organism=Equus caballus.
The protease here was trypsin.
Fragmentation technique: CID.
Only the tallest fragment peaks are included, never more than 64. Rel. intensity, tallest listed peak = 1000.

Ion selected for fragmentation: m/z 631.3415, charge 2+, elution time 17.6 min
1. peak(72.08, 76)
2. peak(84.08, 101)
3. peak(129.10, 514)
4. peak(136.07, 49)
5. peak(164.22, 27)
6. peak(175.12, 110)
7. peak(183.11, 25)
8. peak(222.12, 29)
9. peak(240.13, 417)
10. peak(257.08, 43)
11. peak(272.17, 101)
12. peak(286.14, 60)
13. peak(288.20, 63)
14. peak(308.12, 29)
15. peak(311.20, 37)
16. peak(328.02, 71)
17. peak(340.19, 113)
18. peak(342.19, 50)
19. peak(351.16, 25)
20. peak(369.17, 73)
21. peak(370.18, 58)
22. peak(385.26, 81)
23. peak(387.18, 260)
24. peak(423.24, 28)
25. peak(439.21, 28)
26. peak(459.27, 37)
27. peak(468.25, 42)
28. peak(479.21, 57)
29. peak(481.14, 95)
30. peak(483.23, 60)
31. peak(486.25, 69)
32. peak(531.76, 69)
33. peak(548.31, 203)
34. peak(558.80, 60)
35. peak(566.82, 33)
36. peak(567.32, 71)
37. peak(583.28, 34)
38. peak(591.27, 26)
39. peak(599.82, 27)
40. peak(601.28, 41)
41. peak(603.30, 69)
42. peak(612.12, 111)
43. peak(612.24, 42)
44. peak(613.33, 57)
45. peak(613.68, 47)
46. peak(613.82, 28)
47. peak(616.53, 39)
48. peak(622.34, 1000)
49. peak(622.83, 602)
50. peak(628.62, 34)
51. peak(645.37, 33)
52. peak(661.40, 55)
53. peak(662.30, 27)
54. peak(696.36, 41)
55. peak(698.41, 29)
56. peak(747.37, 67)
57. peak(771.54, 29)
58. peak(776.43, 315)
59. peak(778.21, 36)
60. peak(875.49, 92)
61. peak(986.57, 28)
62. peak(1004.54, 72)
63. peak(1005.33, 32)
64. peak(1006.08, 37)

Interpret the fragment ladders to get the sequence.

Precursor neutral mass is 1260.668 Da (m/z 631.3415, charge state 2+).

Take water plus a proton (19.018) as the start and read the y series from the C-terminus:
y1 175.12: +156.10 = R
y2 272.17: +97.05 = P
y3 385.26: +113.09 = L/I
y4 548.31: +163.05 = Y
y5 661.40: +113.09 = L/I
y6 776.43: +115.03 = D
y7 875.49: +99.06 = V
y8 1004.54: +129.05 = E
Intact peptide (MH+) less the final y ion: 257.14 = a gap (could be A + W, or E + K, or R + T, in either order)

With a proton (1.007) as the starting point, the b ladder from the N-terminus reads:
b ion 387.18: +386.17 = a gap that this step does not resolve
b ion 486.25: +99.07 = V
b ion 601.28: +115.03 = D

Sequence with mass gaps: <257.14>EVDLYLPR. I and L are not distinguished.

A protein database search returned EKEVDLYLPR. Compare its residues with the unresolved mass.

257.14 = EK (calculated 257.138)
Calculated mass 1260.671 Da; observed 1260.668 Da.

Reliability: 99%
Annotated peaks: imm(V) = 72.08, imm(K-NH3) = 84.08, imm(Y) = 136.07, y1 = 175.12, b2-H2O = 240.13, y2 = 272.17, b3-H2O = 369.17, y3 = 385.26, b3 = 387.18, b7^2+ = 439.21, b4-H2O = 468.25, b4 = 486.25, y4 = 548.31, y9^2+ = 566.82, b5-H2O = 583.28, b5 = 601.28, precursor-H2O^2+ = 622.34, precursor-NH3^2+ = 622.83, y5 = 661.40, b6-H2O = 696.36, y6 = 776.43, y7 = 875.49, y8 = 1004.54